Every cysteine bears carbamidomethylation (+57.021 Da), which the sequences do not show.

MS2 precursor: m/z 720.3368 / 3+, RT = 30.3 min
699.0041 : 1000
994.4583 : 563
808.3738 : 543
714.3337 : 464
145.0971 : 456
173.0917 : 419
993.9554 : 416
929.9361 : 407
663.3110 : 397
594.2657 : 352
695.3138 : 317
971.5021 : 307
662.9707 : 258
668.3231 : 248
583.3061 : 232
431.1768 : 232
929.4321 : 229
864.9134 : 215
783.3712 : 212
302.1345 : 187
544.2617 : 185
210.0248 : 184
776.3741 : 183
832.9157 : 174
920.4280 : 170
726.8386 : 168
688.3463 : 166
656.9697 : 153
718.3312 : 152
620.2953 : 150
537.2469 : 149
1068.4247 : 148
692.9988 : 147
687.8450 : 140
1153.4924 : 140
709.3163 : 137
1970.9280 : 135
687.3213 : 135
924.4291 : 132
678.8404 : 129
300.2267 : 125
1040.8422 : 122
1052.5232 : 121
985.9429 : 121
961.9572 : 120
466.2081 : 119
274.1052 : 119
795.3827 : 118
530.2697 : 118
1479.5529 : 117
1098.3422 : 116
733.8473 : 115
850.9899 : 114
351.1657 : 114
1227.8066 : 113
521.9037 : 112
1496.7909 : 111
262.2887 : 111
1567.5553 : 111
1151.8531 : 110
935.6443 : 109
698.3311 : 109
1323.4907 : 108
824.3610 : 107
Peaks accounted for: {"466.2081": "y4", "537.2469": "y5 +A", "594.2657": "y6 +G", "695.3138": "y7 +T", "824.3610": "y8 +E", "1068.4247": "y10 +ED", "726.8386": "y13²⁺ +QKK", "808.3738": "y14²⁺ +Y", "864.9134": "y15²⁺ +L", "929.4321": "y16²⁺ +E", "993.9554": "y17²⁺ +E", "662.9707": "y17³⁺", "173.0917": "b2 +TA", "302.1345": "b3 +E", "431.1768": "b4 +E", "544.2617": "b5 +L", "668.3231": "b11²⁺", "783.3712": "b13²⁺ +ET", "530.2697": "y6-CH4SO", "718.3312": "y13-NH3²⁺", "776.3741": "y14-CH4SO²⁺", "832.9157": "y15-CH4SO²⁺", "920.4280": "y16-H2O²⁺", "961.9572": "y17-CH4SO²⁺", "145.0971": "a2", "699.0041": "parent-CH4SO³⁺", "714.3337": "parent-H2O³⁺", "663.3110": "y17³⁺+i", "929.9361": "y16²⁺+i", "994.4583": "y17²⁺+i"}
Candidate: TAEELYQKKEDETGAGSM[Oxidation]R
Estimated confidence: firm
Mods: oxidation on M18; Elemental formula: C88H143N25O36S; Calculated mass: 2157.9848 Da; Error: +1.7 ppm; Taxon: Dehalococcoides mccartyi; Measured neutral mass: 2157.989 Da; Residues whose order the peaks leave open: T1-A2, Q7-K9, E10-D11, G16-R19

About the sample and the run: The specimen is from Dehalococcoides mccartyi CBDB1. Recorded for this sample: strain: CBDB1; material: cells; medium: carbonate-buffered synthetic medium with acetate, hydrogen and 1,2,3-trichlorobenzene. Protease: trypsin.